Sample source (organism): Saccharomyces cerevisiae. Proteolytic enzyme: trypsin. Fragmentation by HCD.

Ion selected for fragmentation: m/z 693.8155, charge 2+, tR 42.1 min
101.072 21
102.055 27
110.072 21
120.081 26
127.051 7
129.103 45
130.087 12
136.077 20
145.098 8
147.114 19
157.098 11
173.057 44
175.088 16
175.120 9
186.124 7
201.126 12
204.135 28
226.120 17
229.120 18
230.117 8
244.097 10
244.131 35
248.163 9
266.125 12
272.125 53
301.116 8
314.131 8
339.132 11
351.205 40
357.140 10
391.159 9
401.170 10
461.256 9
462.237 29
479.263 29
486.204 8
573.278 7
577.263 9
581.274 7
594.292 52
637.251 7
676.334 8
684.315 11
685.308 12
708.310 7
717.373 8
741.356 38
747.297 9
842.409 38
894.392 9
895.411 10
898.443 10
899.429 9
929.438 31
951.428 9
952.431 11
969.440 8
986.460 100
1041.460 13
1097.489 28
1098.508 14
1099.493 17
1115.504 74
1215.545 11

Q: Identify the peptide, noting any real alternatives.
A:
1. DGVEGSTFDQFGK - 99%

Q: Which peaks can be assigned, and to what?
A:
  101.07 immonium Q
  102.06 immonium E
  120.08 immonium F
  129.10 y1-H2O
  130.09 y1-NH3
  147.11 y1
  157.10 int GV
  173.06 b2
  186.12 y2-H2O
  201.13 int VE-CO
  204.14 y2
  229.12 int VE
  244.13 a3
  272.13 b3
  351.21 y3
  401.17 b4
  461.26 y4-H2O
  462.24 y4-NH3
  479.26 y4
  577.26 y5-NH3
  594.29 y5
  685.31 p-NH3 2+
  741.36 y6
  842.41 y7
  929.44 y8
  969.44 y9-NH3
  986.46 y9
  1097.49 y10-H2O
  1115.50 y10